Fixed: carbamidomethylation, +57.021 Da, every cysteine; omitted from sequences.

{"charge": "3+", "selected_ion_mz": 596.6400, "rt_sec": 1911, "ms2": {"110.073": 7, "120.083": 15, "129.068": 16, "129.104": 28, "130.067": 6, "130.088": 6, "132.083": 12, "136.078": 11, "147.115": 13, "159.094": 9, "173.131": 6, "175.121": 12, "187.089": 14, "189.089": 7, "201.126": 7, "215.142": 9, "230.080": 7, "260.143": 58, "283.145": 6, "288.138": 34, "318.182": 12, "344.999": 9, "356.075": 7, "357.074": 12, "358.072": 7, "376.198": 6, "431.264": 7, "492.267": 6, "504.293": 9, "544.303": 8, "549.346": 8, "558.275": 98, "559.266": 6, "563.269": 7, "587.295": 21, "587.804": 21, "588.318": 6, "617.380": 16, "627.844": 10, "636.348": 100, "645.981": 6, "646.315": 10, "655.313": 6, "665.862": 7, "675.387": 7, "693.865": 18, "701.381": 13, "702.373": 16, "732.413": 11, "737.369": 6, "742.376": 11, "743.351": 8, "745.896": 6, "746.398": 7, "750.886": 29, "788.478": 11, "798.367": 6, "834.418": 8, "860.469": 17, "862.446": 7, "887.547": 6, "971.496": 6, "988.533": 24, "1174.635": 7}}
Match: TWNDPSVQQDIKFLP (0.90)
PTMs: none | Elemental formula: C82H122N20O25 | Error: +5.1 ppm | Explained intensity: 39% | Backbone bonds with an ion: 8 of 14 | From protein: Endoplasmic reticulum chaperone BiP (HSPA5, P11021) | Protein positions: 102-116 | Taxon: Homo sapiens | Measured neutral mass: 1786.898 Da | Residues whose order the peaks leave open: T1-W2, D10-P15
Assignments: {"F immonium": 120.08, "W immonium": 159.09, "a2": 260.14, "b2": 288.14, "y9++": 544.30, "y11-NH3++": 627.84, "y11++": 636.35, "y12++": 693.87, "y6": 732.41, "y13-NH3++": 742.38, "y13++": 750.89, "y7": 860.47, "y8-NH3": 971.50, "y8": 988.53, "y10": 1174.64}

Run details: The sample analysed here came from Homo sapiens. Fragmentation used: HCD.